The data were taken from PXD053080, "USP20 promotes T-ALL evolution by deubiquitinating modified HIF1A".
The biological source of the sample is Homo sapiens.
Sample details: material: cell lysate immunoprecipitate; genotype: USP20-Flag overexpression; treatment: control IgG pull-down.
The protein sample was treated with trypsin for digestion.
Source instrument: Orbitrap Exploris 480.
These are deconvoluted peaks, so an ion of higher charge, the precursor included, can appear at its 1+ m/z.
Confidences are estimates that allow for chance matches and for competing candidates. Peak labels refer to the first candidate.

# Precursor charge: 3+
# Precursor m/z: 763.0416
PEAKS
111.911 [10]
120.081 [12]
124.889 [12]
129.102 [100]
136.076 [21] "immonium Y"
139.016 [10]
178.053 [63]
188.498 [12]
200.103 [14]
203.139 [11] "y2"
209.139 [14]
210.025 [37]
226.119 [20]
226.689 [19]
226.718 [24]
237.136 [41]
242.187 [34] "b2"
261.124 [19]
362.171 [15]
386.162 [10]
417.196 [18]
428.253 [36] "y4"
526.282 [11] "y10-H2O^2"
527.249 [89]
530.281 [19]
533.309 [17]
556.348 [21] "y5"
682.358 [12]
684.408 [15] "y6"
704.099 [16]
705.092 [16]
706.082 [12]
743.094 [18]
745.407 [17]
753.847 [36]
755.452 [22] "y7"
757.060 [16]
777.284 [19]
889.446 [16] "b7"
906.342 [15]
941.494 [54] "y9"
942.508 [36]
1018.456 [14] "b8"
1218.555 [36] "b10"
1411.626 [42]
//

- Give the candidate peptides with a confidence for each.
  LKPEEEYEEAQGEAQKPQLA (0.99)

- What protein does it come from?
  Large ribosomal subunit protein mL45 (MRPL45, Q9BRJ2), residues 287 to 306.

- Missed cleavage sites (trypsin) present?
  No, none.

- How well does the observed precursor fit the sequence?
  +0.6 ppm, based on a calculated m/z of 763.0411.

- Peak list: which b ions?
  b2, b7, b8 and b10.